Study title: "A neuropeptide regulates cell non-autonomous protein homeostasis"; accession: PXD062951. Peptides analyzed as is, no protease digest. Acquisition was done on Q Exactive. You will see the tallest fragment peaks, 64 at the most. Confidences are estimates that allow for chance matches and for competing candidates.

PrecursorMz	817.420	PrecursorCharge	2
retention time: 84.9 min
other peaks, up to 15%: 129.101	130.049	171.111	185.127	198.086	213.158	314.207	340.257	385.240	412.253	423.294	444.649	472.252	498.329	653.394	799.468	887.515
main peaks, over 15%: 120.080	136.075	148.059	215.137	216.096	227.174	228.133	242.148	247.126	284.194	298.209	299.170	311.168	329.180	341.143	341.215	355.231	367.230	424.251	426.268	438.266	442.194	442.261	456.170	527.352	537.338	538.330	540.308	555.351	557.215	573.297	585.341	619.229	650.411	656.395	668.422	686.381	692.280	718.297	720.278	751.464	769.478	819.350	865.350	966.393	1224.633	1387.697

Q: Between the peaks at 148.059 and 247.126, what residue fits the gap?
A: Between the peaks lies a gap of 99.067, matching valine (V), for which the residue mass is 99.068.

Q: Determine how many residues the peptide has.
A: Residues: 14.

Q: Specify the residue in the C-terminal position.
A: Residue: glutamate (E).

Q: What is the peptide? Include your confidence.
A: NTILLLTPNEDYVE 0.99

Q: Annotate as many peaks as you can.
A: 148.06 is y1, 247.13 is y2, 865.35 is y7, 966.39 is y8, 216.10 is b2, 329.18 is b3, 442.26 is b4, 555.35 is b5, 668.42 is b6, 769.48 is b7, 1224.63 is b11, 1387.70 is b12, 130.05 is y1-H2O, 198.09 is b2-H2O, 311.17 is b3-H2O, 424.25 is b4-H2O, 537.34 is b5-H2O, 650.41 is b6-H2O, 751.46 is b7-H2O, 527.35 is a5, 215.14 is int TI, 227.17 is int IL, 340.26 is int ILL, 341.14 is int PNE, 456.17 is int PNED, 619.23 is int PNEDY, 718.30 is int PNEDYV, 136.08 is immonium Y

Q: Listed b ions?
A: b2, b3, b4, b5, b6, b7, b11 and b12.

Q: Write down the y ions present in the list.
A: y1, y2, y7 and y8.